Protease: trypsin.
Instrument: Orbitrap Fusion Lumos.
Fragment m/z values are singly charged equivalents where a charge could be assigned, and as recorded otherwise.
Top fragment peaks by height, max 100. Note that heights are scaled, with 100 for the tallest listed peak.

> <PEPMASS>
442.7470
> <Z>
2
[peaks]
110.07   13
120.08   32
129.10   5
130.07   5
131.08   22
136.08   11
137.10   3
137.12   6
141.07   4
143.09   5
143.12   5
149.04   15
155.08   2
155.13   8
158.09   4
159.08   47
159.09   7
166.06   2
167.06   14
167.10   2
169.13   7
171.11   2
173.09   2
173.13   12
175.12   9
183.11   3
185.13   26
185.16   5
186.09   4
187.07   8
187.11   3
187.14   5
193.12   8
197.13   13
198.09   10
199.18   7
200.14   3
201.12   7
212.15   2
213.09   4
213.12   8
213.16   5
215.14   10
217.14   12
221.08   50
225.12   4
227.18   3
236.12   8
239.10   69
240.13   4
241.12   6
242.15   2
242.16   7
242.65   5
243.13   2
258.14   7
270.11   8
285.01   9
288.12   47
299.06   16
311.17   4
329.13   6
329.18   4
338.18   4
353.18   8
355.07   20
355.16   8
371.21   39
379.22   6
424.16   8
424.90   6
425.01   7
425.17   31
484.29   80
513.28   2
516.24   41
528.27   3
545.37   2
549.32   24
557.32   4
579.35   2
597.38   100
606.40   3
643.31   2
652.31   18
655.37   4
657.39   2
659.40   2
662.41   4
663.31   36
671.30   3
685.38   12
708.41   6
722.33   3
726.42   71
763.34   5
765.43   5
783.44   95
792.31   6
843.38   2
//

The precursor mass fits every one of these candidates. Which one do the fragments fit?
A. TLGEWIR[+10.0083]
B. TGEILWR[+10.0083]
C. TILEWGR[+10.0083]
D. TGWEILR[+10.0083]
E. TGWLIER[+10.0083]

The answer is B. In terms of matched b and y ions, the counts are 4 for A, 8 for B, 4 for C, 4 for D and 4 for E.

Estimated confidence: 99%
Matched peaks:
597.38 → y4
783.44 → y6
484.29 → y3
726.42 → y5
159.08 → b2
288.12 → b3
371.21 → y2
185.13 → y1
131.08 → a2
215.14 → internal-EI-CO
187.07 → internal-GE
270.11 → b3-H2O
159.09 → imm(W)
199.18 → internal-IL-CO
708.41 → y5-H2O
765.43 → y6-H2O
225.12 → internal-EI-H2O
141.07 → b2-H2O
227.18 → internal-IL
243.13 → internal-EI